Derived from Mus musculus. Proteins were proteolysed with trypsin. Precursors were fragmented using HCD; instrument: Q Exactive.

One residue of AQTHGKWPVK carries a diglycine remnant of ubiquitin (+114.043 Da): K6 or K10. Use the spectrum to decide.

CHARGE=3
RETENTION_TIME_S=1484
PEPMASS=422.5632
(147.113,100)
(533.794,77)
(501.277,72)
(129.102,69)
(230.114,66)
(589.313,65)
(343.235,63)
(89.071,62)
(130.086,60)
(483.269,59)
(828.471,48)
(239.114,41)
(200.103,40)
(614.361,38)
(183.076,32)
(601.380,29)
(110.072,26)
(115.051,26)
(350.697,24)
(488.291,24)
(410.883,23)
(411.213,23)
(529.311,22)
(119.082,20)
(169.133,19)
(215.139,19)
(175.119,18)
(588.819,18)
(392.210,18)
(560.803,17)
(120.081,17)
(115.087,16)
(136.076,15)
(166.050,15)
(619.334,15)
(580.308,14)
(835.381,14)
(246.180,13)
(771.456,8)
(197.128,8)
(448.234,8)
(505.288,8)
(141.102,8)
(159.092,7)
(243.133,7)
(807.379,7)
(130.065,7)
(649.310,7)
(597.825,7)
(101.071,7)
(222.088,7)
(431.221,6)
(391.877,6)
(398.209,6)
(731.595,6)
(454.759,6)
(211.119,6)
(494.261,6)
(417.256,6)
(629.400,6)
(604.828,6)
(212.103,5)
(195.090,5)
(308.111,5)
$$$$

AQTHGK[+114.0429]WPVK, modified at K6. Take y1 at 147.113, y3 at 343.235 and y4 at 529.311: this evidence fits K6 and not K10.

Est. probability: 99%
Annotation: immonium Q 101.071, immonium H 110.072, y1-18 129.102, y1-17 130.086, y1 147.113, immonium W 159.092, int PV-28 169.133, b2-17 183.076, int PV 197.128, b2 200.103, int QT-18 212.103, int QT 230.114, b5-18^2+ 239.114, y2 246.180, y3 343.235, y7^2+ 483.269, y4 529.311, y8^2+ 533.794, y9-18^2+ 588.819, y9-17^2+ 589.313, y9^2+ 597.825, y5 771.456, y6 828.471